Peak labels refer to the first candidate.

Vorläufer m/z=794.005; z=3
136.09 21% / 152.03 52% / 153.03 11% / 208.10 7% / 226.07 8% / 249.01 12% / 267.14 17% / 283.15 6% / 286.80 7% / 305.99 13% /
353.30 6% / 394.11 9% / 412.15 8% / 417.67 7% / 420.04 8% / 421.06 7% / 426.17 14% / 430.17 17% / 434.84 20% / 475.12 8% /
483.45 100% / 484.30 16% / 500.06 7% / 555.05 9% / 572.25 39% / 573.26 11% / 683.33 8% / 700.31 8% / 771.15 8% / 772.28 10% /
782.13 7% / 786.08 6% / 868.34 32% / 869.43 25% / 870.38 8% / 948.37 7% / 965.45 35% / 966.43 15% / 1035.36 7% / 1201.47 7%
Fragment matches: no ion series assigned
Peptide matches: no reliable match

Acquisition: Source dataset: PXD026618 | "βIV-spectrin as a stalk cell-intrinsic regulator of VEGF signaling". The sample under study is from Mus musculus. Recorded for this sample: material: endothelial cells; extract: phosphopeptide enrichment, TiO2. Mass spectrometer: Orbitrap Fusion Lumos. Low-resolution MS/MS; allow 0.5 m/z on fragment masses.